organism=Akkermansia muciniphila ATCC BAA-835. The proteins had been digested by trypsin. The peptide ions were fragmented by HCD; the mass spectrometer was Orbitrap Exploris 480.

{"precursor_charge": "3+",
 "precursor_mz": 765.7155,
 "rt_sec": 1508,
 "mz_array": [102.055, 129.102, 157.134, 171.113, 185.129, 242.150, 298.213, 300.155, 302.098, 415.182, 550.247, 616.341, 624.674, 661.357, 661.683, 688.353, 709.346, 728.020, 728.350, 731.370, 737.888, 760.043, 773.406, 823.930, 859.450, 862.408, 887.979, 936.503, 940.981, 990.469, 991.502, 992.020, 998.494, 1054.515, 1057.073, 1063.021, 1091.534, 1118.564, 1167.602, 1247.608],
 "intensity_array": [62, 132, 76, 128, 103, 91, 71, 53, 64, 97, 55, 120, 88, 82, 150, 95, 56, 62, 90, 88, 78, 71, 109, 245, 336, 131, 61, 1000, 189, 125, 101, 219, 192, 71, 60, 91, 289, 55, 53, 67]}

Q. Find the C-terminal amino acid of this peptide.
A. Residue: arginine (R).

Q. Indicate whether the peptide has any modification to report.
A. Nope.

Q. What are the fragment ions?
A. 616.341 = y(5), 731.370 = y(6) +D, 862.408 = y(7) +M, 990.469 = y(8) +Q, 1118.564 = y(9) +K, 1247.608 = y(10) +E, 688.353 = y(11)^2 +K, 737.888 = y(12)^2 +V, 773.406 = y(13)^2 +A, 823.930 = y(14)^2 +T, 859.450 = y(15)^2 +A, 940.981 = y(16)^2 +Y, 998.494 = y(17)^2 +D, 1063.021 = y(18)^2 +E, 1091.534 = y(19)^2 +G, 728.020 = y(19)^3, 171.113 = b(2) +LG, 300.155 = b(3) +E, 415.182 = b(4) +D, 760.043 = prec-17^3, 302.098 = internal GED, 102.055 = imm(E), 728.350 = y(19)^3 isotope

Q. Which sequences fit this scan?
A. LGEDYATAVKEKQMDLEQAR 99%